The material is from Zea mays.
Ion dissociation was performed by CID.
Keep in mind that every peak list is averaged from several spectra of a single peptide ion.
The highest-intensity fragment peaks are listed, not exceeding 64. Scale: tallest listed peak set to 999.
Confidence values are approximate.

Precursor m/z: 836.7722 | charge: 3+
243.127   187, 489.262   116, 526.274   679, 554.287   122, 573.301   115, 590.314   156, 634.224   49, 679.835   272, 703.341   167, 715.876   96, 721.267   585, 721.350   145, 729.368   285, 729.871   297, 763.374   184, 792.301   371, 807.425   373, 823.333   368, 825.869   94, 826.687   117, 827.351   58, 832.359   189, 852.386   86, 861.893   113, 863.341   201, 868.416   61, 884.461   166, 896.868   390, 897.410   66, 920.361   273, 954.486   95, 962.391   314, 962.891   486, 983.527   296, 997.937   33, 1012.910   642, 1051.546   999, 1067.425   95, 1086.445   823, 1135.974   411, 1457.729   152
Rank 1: TKPEDLTVVPDYVPFPTTVAYR
How sure: 0.90
Elemental formula: C117H178N26O35 | Monoisotopic mass: 2507.2948 Da
Assigned peaks: 526.274 (y9 2+), 679.835 (b12 2+), 729.368 (b13 2+), 729.871 (b13 2+ 13C), 763.374 (y13 2+), 807.425 (y7), 884.461 (b8), 954.486 (y8), 983.527 (b9), 1051.546 (y9), 1457.729 (b13)